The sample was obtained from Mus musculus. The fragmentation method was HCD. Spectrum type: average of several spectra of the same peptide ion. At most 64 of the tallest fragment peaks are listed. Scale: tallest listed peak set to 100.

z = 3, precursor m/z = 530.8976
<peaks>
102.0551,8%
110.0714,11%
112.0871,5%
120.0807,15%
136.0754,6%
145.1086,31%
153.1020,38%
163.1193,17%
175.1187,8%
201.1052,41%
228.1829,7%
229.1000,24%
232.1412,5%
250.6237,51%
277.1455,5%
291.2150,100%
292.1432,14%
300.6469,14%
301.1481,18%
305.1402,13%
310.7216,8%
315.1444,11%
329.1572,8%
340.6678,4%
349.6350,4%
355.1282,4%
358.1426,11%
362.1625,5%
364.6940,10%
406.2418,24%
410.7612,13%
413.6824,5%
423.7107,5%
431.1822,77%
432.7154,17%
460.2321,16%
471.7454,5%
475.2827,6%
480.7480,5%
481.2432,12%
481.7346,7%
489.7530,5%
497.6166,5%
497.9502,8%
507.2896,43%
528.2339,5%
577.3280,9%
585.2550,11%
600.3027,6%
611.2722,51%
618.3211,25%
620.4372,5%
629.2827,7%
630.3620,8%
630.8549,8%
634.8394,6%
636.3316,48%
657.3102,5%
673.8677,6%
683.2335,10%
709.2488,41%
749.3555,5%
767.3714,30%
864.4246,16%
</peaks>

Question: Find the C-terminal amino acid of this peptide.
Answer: Lysine, written K.

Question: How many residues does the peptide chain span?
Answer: It contains 11 residues.

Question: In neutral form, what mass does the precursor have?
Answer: (m/z − 1.00728) × 3 = 1589.671 Da.

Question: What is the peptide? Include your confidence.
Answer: [iTRAQ4plex]-C[Carbamidomethyl]GS[Phospho]PTPMETDK[iTRAQ4plex] (almost certain, 99%)

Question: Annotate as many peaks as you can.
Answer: 291.2150 is y1, 431.1822 is b3-H3PO4, 636.3316 is y4, 507.2896 is y3, 201.1052 is int PM-CO, 709.2488 is b5-H2O, 145.1086 is intact tag, 767.3714 is y5, 618.3211 is y4-H2O, 406.2418 is y2, 229.1000 is int PM, 432.7154 is y6++, 864.4246 is y6, 305.1402 is b1, 358.1426 is int PME, 102.0551 is Imm-E, 629.2827 is b5-H3PO4, 423.7107 is y6-H2O++, 362.1625 is b2, 528.2339 is b4-H3PO4, 277.1455 is a1, 749.3555 is y5-H2O

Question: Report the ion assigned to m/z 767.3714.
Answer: You are looking at y5 at m/z 767.3714, which corresponds to the last 5 residues (METDK), charge 1+.

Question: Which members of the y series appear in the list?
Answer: y1, y2, y3, y4, y5 and y6.

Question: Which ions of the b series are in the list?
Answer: b1 and b2.